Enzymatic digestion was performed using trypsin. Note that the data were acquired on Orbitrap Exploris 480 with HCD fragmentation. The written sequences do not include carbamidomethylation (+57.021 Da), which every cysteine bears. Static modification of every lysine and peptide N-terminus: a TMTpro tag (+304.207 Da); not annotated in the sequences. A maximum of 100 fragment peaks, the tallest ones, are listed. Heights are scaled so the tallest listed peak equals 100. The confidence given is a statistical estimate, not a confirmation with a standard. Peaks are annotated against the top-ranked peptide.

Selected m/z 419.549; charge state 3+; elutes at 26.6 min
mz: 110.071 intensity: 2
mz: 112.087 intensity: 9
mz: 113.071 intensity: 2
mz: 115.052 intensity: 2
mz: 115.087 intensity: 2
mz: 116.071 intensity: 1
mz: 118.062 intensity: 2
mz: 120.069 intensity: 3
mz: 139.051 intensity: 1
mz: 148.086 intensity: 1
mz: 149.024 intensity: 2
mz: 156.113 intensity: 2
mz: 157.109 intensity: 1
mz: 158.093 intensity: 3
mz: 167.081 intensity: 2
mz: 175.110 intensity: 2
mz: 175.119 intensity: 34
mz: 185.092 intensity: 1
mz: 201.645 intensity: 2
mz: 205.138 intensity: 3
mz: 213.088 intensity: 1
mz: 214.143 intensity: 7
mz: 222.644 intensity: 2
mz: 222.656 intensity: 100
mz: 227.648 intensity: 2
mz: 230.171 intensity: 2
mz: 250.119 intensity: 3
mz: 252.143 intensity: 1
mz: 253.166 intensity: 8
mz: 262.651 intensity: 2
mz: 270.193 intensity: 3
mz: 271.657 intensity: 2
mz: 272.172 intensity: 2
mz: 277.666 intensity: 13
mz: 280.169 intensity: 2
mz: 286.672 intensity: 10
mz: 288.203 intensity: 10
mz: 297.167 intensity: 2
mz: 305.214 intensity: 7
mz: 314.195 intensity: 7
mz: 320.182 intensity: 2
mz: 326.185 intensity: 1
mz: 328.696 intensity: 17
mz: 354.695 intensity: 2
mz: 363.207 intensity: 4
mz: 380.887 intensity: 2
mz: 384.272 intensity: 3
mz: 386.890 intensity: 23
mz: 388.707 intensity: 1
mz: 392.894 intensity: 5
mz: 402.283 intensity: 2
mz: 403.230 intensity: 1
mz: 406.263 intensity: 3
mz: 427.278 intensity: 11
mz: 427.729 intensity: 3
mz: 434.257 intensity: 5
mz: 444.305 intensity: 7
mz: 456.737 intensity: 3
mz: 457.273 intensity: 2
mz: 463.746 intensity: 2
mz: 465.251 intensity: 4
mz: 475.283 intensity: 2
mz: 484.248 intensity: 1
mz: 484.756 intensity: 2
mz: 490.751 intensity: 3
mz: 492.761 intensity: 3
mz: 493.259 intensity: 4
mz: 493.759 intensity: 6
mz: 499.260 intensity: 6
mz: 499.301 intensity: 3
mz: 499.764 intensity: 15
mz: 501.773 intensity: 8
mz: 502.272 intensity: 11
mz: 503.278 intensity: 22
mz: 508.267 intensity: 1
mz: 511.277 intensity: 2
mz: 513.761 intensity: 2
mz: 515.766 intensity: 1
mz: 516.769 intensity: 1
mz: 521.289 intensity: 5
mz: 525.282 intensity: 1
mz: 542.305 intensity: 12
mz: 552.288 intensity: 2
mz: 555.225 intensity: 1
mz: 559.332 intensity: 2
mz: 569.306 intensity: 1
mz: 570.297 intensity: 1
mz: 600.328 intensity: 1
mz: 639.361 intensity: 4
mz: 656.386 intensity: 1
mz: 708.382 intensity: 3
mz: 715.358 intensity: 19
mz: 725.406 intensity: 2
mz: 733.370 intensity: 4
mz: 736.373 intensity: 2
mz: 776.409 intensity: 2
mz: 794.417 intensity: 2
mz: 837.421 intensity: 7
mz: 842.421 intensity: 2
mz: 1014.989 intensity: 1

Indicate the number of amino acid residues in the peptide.
Length: 7 residues.

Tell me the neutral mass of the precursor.
From (m/z − 1.00728) × 3 we get 1255.625 Da.

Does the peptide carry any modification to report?
Yes. What should be reported: phosphorylation on S2.

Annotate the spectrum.
175.119 (y1 +R) | 444.305 (y3 +LR) | 222.656 (y3^2+) | 559.332 (y4 +D) | 280.169 (y4^2+) | 656.386 (y5 +P) | 328.696 (y5^2+) | 434.257 (b1 +E) | 157.109 (y1-H2O) | 158.093 (y1-NH3) | 314.195 (y2-NH3) | 427.278 (y3-NH3) | 214.143 (y3-NH3^2+) | 542.305 (y4-NH3) | 271.657 (y4-NH3^2+) | 639.361 (y5-NH3) | 320.182 (y5-NH3^2+) | 725.406 (y6-H3PO4) | 363.207 (y6-H3PO4^2+) | 503.278 (b2-H3PO4) | 600.328 (b3-H3PO4) | 715.358 (b4-H3PO4) | 406.263 (a1) | 386.890 (prec-H3PO4^3+) | 185.092 (int PD-CO) | 213.088 (int PD) | 270.193 (int LR) | 112.087 (imm. R-NH3) | 305.214 (cleaved tag)

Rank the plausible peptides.
1) ES[+79.9663]PDLRR (99%)

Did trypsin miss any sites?
Yes: after R6 (1 in all).

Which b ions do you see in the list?
b1.

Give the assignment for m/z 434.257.
m/z 434.257 is assigned as b1, that is, the first residue (E), charge 1+.

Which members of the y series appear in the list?
y1, y3, y4 and y5.